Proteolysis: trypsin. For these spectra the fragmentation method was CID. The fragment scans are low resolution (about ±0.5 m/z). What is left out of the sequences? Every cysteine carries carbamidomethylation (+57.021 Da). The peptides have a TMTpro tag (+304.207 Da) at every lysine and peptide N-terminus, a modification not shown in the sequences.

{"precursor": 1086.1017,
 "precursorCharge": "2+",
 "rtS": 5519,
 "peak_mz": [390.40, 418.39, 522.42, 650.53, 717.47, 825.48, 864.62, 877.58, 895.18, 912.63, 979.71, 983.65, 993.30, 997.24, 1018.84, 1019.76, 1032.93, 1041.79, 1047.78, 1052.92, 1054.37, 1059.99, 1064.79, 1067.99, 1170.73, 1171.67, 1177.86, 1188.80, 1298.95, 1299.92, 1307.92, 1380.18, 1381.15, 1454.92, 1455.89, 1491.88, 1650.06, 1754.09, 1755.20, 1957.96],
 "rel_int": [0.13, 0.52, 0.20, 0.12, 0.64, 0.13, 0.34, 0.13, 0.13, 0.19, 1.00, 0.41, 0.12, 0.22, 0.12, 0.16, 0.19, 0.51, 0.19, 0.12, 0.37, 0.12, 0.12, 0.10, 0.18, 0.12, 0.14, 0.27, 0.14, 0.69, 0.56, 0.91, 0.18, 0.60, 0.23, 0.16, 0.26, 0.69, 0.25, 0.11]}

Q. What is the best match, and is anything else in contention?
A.
1) LPSDFPGAVASSTDKA (99%)

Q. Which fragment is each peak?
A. y15 1754.09; b4 717.47; y12 1454.92; y11 1307.92; b1 418.39; b15^2 1041.79; y7 983.65; b5 864.62; b9 1188.80; b14 1650.06; y15+i 1755.20; y12+i 1455.89; y2 522.42; y6 912.63; b9-H2O 1170.73; y15^2 877.58; y5 825.48; a1 390.40; y8-H2O 1064.79; b9-H2O+i 1171.67; b7 1018.84